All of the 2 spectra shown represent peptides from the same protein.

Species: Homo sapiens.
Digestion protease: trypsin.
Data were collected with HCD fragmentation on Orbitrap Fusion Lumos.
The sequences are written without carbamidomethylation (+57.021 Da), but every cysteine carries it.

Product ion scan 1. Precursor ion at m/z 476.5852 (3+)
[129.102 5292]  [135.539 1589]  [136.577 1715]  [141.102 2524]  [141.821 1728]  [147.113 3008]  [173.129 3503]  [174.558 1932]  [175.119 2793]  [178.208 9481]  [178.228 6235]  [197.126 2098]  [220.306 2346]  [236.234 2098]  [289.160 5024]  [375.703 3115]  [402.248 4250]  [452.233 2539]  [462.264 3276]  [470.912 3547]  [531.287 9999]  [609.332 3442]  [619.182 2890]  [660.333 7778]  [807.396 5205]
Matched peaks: 175.119 is y_1, 289.160 is y_2, 375.703 is b_5-18^2, 402.248 is y_3, 470.912 is prec-17^3, 531.287 is y_4, 660.333 is y_5, 807.396 is y_6
Best candidate: QIHK[+114.0429]FEELNR 99%

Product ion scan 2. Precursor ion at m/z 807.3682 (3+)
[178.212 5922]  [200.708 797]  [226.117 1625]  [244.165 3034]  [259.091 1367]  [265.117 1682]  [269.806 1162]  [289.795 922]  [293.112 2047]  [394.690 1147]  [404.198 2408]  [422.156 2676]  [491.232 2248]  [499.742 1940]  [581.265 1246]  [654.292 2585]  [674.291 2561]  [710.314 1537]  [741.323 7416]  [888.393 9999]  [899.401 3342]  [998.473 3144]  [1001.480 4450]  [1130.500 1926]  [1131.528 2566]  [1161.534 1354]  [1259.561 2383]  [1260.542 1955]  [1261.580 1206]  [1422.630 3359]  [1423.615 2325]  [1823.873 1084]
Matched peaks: 226.117 is internal PQ, 244.165 is y_2, 259.091 is internal EE, 265.117 is internal YE-28, 293.112 is internal YE, 404.198 is y_3, 422.156 is internal YEE, 491.232 is y_4, 499.742 is b_8^2, 581.265 is b_9^2, 654.292 is y_5, 674.291 is b_5, 710.314 is b_11^2, 741.323 is y_6, 888.393 is y_7, 899.401 is b_7, 998.473 is b_8, 1001.480 is y_8, 1130.500 is y_9, 1161.534 is b_9, 1259.561 is y_10, 1422.630 is y_11
Best candidate: MQK[+114.0429]GDPQVYEELFSYSCPK 99%

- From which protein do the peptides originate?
  Eukaryotic translation initiation factor 3 subunit L (EIF3L, Q9Y262).

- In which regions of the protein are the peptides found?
  MQKGDPQVYEELFSYSCPK (401-419), QIHKFEELNR (546-555).

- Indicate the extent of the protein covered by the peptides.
  That is 29 of 564 residues, so 5%.